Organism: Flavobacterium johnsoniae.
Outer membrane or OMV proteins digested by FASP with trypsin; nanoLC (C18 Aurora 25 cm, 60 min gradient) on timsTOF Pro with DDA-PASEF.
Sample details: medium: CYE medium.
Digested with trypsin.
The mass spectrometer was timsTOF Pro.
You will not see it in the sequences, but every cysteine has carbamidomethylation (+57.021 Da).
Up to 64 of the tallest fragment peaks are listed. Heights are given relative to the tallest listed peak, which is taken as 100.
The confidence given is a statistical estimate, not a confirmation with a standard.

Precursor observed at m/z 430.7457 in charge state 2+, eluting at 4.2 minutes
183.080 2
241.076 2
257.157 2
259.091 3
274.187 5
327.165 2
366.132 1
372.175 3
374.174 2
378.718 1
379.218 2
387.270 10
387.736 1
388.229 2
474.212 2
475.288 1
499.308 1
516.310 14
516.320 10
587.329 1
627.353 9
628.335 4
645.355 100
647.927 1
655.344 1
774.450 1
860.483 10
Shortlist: {"SKEELVR": "99%"}
Formula: C36H65N11O13; Calculated monoisotopic mass: 859.4763 Da; Precursor error: +0.6 ppm; Matched intensity: 85%; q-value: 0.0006; Precursor neutral mass: 859.477 Da; Order not fixed by the main ion series: S1-K2, V6-R7
Identified fragments:
183.080 2 unassigned
241.076 2 unassigned
257.157 2 y2-NH3
259.091 3 int(EE)
274.187 5 y2
327.165 2 b3-H2O
366.132 1 unassigned
372.175 3 int(EEL)
374.174 2 unassigned
378.718 1 y6-NH3++
379.218 2 unassigned
387.270 10 y3
387.736 1 unassigned
388.229 2 unassigned
474.212 2 b4
475.288 1 unassigned
499.308 1 unassigned
516.310 14 y4
516.320 10 unassigned
587.329 1 unassigned
627.353 9 y5-H2O
628.335 4 y5-NH3
645.355 100 y5
647.927 1 unassigned
655.344 1 unassigned
774.450 1 unassigned
860.483 10 prec